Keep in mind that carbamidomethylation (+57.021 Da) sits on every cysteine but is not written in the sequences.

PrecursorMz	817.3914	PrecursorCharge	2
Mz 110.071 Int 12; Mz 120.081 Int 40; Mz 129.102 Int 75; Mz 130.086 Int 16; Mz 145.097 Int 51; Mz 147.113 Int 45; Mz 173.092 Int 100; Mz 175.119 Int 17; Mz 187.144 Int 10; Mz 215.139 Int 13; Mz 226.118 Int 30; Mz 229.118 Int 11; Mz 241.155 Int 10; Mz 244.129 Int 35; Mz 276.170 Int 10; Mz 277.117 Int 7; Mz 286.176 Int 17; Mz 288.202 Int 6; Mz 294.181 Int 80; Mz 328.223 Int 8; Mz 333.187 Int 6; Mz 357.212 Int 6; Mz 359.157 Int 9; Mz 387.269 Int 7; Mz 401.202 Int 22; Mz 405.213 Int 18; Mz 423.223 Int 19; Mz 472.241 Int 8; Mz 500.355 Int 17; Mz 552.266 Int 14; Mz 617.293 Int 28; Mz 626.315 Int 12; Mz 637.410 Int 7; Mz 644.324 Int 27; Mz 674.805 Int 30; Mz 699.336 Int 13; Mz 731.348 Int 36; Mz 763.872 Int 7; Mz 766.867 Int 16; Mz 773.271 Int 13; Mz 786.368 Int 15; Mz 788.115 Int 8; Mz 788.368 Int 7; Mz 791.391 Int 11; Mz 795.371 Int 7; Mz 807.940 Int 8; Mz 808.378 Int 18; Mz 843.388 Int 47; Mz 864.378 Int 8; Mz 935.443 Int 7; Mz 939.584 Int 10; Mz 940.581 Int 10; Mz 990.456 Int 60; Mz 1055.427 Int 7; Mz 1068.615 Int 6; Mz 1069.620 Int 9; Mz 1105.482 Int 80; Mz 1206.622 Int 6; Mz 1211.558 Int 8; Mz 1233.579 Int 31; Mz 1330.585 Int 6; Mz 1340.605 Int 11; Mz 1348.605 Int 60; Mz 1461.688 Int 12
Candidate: TAIDKDFGSFEEFK
Assignment confidence: 99%
Modified residues: none
Chemical formula: C75H108N16O25
Mass error: +0.7 ppm
Explained intensity: 82%
Organism: Phaffia rhodozyma
Stretches of unproven order: none
Marked peaks:
m/z 120.08: immonium F
m/z 129.10: y(1)-H2O+
m/z 130.09: y(1)-NH3+
m/z 145.10: a(2)+
m/z 147.11: y(1)+
m/z 173.09: b(2)+
m/z 229.12: int. ID
m/z 244.13: int. DK
m/z 276.17: y(2)-H2O+
m/z 277.12: int. FE
m/z 286.18: b(3)+
m/z 294.18: y(2)+
m/z 357.21: int. IDK
m/z 359.16: int. DKD
m/z 401.20: b(4)+
m/z 405.21: y(3)-H2O+
m/z 423.22: y(3)+
m/z 472.24: int. IDKD
m/z 552.27: y(4)+
m/z 617.29: y(10)++
m/z 626.32: b(6)-H2O+
m/z 644.32: b(6)+
m/z 674.81: y(11)++
m/z 699.34: y(5)+
m/z 731.35: y(12)++
m/z 766.87: y(13)++
m/z 786.37: y(6)+
m/z 791.39: b(7)+
m/z 808.38: precursor-H2O++
m/z 843.39: y(7)+
m/z 935.44: b(9)+
m/z 990.46: y(8)+
m/z 1105.48: y(9)+
m/z 1211.56: b(11)+
m/z 1233.58: y(10)+
m/z 1330.59: y(11)-H2O+
m/z 1340.61: b(12)+
m/z 1348.61: y(11)+
m/z 1461.69: y(12)+

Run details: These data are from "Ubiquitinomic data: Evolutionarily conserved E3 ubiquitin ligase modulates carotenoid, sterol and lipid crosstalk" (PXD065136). Source organism: Phaffia rhodozyma. Sample details: strain: CBS 6938; genotype: wild type; material: cells; time: 12 h culture; extract: K-ε-GG ubiquitin remnant peptide enrichment. Digested with trypsin. Instrument and fragmentation method: Q Exactive HF-X, HCD.